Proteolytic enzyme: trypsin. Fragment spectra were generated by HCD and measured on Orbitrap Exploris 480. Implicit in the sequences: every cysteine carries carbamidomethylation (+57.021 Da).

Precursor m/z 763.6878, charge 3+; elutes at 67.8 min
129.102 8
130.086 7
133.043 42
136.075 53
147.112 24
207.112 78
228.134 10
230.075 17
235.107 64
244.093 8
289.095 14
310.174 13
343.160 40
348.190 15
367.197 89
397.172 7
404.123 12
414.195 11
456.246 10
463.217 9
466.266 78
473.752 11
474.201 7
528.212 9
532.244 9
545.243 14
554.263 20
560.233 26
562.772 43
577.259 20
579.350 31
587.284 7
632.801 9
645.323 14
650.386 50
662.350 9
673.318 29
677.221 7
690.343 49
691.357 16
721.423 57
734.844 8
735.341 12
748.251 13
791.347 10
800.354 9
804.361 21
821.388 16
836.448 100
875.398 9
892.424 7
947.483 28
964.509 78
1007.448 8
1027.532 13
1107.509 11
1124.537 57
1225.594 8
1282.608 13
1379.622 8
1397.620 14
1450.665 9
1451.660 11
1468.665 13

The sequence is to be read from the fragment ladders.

With a charge of 3+, the precursor at m/z 763.6878 amounts to 2288.042 Da as a neutral molecule.

For the y series, read from the C-terminus and start from water plus a proton (19.018):
y1 147.112: +128.094 = K
y2 310.174: +163.062 = Y
y3 367.197: +57.023 = G
y4 466.266: +99.069 = V
y5 579.350: +113.084 = L/I
y6 650.386: +71.036 = A
y7 721.423: +71.037 = A
y8 836.448: +115.025 = D
y9 964.509: +128.061 = Q
y10 1124.537: +160.028 = C(+57.02)
y11 1225.594: +101.057 = T
y12 1282.608: +57.014 = G
y13 1397.620: +115.012 = D
y14 1468.665: +71.045 = A
Gap from the last y ion to MH+: 820.38 = a gap that this step does not resolve

Take a proton (1.007) as the start and read the b series from the N-terminus:
b2 235.107: +234.100 = a gap that may be A + Y, or F + S, or H + P (this step gives no order)
b3 348.190: +113.083 = L/I
b4 463.217: +115.027 = D
b5 577.259: +114.042 = N
b6 690.343: +113.084 = L/I
b7 821.388: +131.045 = M
b8 892.424: +71.036 = A
b9 1007.448: +115.024 = D

Partial sequence: {234.100}LDNLMADGTCQDAALVGYK. Leu and Ile weigh the same, so both are written L.

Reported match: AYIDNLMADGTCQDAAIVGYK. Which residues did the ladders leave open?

The gap of 234.100 is AY, calculated 234.100.
Calculated mass 2288.045 Da; observed 2288.042 Da.

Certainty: confident
Peak assignments: y8 836.448, y3 367.197, a2 207.112, y9 964.509, y4 466.266, b2 235.107, y7 721.423, y10 1124.537, imm Y 136.075, y6 650.386, b6 690.343, y10(2+) 562.772, imm C(cam) 133.043, internal IDN 343.160, y5 579.350, b6-17 673.318, y9-17 947.483, b5-17 560.233, y1 147.112, b7-17 804.361, b5 577.259, y10-17(2+) 554.263, internal DN 230.075, b7 821.388, b3 348.190, internal CQ 289.095, y13 1397.620, y12 1282.608, y2 310.174, y14 1468.665, y14(2+) 13C 735.341, internal CQD 404.123, y10-17 1107.509, y14-18 13C 1451.660, y9-18(2+) 473.752, internal IDNL 456.246, internal NL 228.134, y15-18(2+) 791.347, b4 463.217, y14-18 1450.665, a6 662.350, b8-17 875.398, y15(2+) 800.354, y12-18(2+) 632.801, b9 1007.448, y11 1225.594, internal QD 244.093, y1-18 129.102, y14(2+) 734.844, y13-18 1379.622, b8 892.424, y1-17 130.086, internal DNLM 474.201